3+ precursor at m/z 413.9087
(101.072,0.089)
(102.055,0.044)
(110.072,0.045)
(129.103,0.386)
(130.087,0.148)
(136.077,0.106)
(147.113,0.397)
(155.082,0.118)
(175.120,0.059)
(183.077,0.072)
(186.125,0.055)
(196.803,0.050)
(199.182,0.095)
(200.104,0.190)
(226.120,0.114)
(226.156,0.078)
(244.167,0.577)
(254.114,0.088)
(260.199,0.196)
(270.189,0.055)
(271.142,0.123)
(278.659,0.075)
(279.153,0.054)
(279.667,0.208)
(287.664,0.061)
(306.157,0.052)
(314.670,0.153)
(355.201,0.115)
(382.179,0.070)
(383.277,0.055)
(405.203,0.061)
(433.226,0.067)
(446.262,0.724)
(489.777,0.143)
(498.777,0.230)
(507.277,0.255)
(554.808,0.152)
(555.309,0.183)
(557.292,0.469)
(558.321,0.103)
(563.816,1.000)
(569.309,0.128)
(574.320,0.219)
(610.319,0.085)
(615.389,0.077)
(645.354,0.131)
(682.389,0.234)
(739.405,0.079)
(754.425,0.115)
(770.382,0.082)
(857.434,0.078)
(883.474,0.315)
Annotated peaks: y1 +K 147.113 | y2 +P 244.167 | y5 +GKE 558.321 | y5++ 279.667 | y8 +PSD 857.434 | y9++ +R 507.277 | y10++ +L 563.816 | b3 +ILR 383.277 | b6 +PSD 682.389 | b7 +G 739.405 | b9++ +KE 498.777 | y1-H2O 129.103 | y1-NH3 130.087 | y2-H2O 226.156 | y3-H2O 355.201 | y10-H2O++ 554.808 | y10-NH3++ 555.309 | b9-H2O++ 489.777 | a2 199.182 | int(GK) 186.125 | imm. E 102.055
Putative peptide: ILRPSDGKEPK, 99%
Mods: none | Error: +4.8 ppm | Share of listed intensity explained: 52% | Precursor neutral mass: 1238.704 Da | Order taken from the database: P4-D6, K8-E9

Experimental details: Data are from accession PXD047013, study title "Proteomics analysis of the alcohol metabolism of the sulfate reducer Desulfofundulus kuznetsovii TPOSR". Sample species: Desulfofundulus sp. TPOSR. Recorded for this sample: strain: TPOSR (DSM 110707); genome: GCF_011393055.1; material: cells; treatment: lactate (20 mM) as electron donor; time: mid-exponential phase. enzyme=trypsin. Precursors were fragmented using HCD; instrument: Orbitrap Exploris 480.